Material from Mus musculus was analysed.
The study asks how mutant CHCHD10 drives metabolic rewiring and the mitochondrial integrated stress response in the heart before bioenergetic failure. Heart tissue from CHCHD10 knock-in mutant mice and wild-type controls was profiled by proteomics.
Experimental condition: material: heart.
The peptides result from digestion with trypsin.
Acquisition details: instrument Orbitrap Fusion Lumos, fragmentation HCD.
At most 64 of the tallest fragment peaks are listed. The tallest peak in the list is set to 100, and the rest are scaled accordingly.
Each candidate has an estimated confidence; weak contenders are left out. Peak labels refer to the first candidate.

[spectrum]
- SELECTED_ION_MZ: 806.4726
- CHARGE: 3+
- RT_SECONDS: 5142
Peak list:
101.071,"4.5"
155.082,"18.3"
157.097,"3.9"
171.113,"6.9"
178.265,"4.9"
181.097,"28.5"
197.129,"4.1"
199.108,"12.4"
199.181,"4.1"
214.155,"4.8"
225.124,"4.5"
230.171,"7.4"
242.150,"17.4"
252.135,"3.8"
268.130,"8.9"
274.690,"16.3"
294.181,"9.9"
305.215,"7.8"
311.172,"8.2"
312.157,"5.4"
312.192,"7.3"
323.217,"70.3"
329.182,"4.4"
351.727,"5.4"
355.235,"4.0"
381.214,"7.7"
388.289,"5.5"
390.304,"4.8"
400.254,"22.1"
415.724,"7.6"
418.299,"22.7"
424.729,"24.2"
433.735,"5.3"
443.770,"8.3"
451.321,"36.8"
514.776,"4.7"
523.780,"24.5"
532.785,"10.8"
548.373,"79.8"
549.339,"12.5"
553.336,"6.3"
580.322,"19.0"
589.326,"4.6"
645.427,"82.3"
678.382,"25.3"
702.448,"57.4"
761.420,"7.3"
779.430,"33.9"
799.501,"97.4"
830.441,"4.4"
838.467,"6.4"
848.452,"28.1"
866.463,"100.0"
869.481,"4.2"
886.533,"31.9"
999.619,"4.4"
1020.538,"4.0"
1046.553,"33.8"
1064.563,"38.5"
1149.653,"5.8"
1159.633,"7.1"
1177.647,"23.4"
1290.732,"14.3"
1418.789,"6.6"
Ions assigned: 451.321 = y1, 548.373 = y2, 274.690 = y2^2, 645.427 = y3, 323.217 = y3^2, 702.448 = y4, 351.727 = y4^2, 799.501 = y5, 400.254 = y5^2, 886.533 = y6, 443.770 = y6^2, 999.619 = y7, 418.299 = b1, 549.339 = b2, 678.382 = b3, 779.430 = b4, 866.463 = b5, 1064.563 = b7, 1177.647 = b8, 1290.732 = b9, 1418.789 = b10, 761.420 = b4-H2O, 848.452 = b5-H2O, 1046.553 = b7-H2O, 1159.633 = b8-H2O, 390.304 = a1, 838.467 = a5, 1149.653 = a8, 155.082 = internal PG, 171.113 = internal PT-CO, 181.097 = internal PT-H2O, 199.108 = internal PT, 214.155 = internal LQ-CO, 242.150 = internal LQ, 252.135 = internal PGP, 294.181 = internal PTL-H2O, 311.172 = internal QIS-H2O, 312.192 = internal PTL, 329.182 = internal QIS, 355.235 = internal LLQ, 553.336 = internal PTLLQ, 101.071 = imm Q, 305.215 = intact tag
Putative IDs:
1) [TMTpro]-IMETSPTLLQISPGPPK[TMTpro] 99%
Modified residues: a TMTpro tag on the N-terminus and a TMTpro tag on K17; Molecular formula: C97[13C]14H187N21[15N]4O31S; Error: +2.6 ppm; Source protein: Rab11 family-interacting protein 5 (Rab11fip5, Q8R361); Position in protein: 629-645; Protein's organism: Mus musculus; Residues the ladder does not order: P6-T7